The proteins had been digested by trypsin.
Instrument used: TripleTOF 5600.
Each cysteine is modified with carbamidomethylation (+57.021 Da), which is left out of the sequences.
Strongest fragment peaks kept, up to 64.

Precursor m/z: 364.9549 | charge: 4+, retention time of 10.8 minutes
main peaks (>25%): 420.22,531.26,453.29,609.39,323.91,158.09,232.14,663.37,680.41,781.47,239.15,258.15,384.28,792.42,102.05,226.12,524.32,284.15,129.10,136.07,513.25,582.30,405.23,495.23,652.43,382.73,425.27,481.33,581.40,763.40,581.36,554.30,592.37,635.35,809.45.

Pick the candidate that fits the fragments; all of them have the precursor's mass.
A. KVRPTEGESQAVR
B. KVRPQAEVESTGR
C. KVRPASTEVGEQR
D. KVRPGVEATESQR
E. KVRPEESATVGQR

Candidate B.

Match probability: 99%
Interpreted peaks:
y4	420.22
y5-H2O	531.26
b5	609.39
y1-NH3	158.09
y2	232.14
b6	680.41
a7	781.47
b3	384.28
b7-NH3	792.42
imm(E)	102.05
int PQ	226.12
b7++	405.23
a6	652.43
b4	481.33
b10-NH3++	554.30
b5-NH3	592.37
b7	809.45